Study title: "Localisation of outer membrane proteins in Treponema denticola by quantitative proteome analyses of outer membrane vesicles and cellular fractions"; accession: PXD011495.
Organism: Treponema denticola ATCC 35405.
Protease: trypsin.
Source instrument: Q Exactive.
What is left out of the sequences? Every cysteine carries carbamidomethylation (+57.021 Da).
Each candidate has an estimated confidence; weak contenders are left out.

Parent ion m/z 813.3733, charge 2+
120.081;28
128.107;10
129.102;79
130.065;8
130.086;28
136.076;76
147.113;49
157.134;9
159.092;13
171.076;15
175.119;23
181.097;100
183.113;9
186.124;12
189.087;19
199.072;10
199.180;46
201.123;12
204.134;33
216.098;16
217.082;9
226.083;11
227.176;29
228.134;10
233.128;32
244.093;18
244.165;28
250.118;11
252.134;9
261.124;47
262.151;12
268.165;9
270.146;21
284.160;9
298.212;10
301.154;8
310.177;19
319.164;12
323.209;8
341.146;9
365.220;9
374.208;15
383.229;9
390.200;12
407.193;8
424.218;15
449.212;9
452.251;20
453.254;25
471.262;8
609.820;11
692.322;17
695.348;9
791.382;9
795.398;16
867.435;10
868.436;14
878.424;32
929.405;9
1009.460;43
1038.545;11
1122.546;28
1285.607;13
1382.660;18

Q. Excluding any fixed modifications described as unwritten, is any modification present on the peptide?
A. No modification to report.

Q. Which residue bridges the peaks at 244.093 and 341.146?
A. The interval measures 97.053 and matches proline (P), residue mass 97.053.

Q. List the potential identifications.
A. NEPYIMSVATEESR (90%)

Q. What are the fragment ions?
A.
- 175.119: y1
- 262.151: y2
- 692.322: y6
- 791.382: y7
- 878.424: y8
- 1009.460: y9
- 1122.546: y10
- 1285.607: y11
- 1382.660: y12
- 244.093: b2
- 341.146: b3
- 226.083: b2-18
- 216.098: a2
- 374.208: internal PYI
- 136.076: Imm-Y

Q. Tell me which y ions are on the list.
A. y1, y2, y6, y7, y8, y9, y10, y11 and y12.